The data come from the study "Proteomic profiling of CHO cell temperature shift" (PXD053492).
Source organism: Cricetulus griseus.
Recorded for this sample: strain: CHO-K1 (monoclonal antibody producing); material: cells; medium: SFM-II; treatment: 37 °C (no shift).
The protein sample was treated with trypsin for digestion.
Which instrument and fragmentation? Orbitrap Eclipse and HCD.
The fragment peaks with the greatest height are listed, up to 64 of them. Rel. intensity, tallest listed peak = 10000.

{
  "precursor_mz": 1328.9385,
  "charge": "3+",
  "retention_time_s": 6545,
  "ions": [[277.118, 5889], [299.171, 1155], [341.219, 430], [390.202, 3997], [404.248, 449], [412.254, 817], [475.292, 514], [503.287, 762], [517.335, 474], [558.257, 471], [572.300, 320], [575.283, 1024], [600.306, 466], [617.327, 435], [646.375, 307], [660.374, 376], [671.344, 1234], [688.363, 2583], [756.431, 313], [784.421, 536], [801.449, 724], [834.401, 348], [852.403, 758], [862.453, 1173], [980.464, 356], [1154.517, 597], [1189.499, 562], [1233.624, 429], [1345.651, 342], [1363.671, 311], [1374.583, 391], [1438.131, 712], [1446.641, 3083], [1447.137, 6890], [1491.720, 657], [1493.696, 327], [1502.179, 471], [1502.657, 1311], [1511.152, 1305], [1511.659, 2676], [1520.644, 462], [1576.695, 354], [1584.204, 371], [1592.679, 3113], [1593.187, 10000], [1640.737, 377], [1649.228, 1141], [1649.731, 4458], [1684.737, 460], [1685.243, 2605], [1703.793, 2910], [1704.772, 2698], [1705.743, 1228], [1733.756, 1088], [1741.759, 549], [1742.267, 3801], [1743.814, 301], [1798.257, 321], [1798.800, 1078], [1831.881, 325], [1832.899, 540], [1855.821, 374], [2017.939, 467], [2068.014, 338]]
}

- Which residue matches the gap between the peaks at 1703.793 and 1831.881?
  The gap equals 128.088 and corresponds to lysine (K), which has a residue mass of 128.095.

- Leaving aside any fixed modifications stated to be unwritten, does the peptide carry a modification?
  Yes. Modification list: carbamidomethylation on C15.

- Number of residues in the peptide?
  32 residues.

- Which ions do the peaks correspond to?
  1593.187 (y25++ isotope), 1447.137 (y23++ isotope), 277.118 (b2), 390.202 (b3), 1592.679 (y25++), 1446.641 (y23++), 1703.793 (y14), 1511.659 (y24++ isotope), 688.363 (b6), 1502.657 (y24-NH3++), 1511.152 (y24++), 671.344 (b6-NH3), 862.453 (y7), 299.171 (internal INA), 1649.228 (y26++), 412.254 (internal IINA), 503.287 (b4), 852.403 (y14++), 801.449 (b7), 1438.131 (y23-NH3++), 1491.720 (y12), 1741.759 (y28++), 1832.899 (y15 isotope), 784.421 (b7-NH3), 475.292 (a4), 517.335 (y4), 2017.939 (y16), 600.306 (b5-NH3), 1684.737 (y27++), 404.248 (y3), 617.327 (b5), 341.219 (internal IIN), 1233.624 (y10), 1640.737 (y26-NH3++), 660.374 (a6), 1345.651 (y11-NH3), 1831.881 (y15), 646.375 (y5)

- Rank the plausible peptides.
  FEIINAIYEPTEEEC[Carbamidomethyl]EWKPDEEEEISEELKEK
Match probability: 0.99

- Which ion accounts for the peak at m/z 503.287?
  The ion observed at m/z 503.287 is b4. It represents the first 4 residues (FEII), charge 1+.

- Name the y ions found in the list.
  y3, y4, y5, y7, y10, y12, y14, y15, y16, y23, y24, y25, y26, y27 and y28.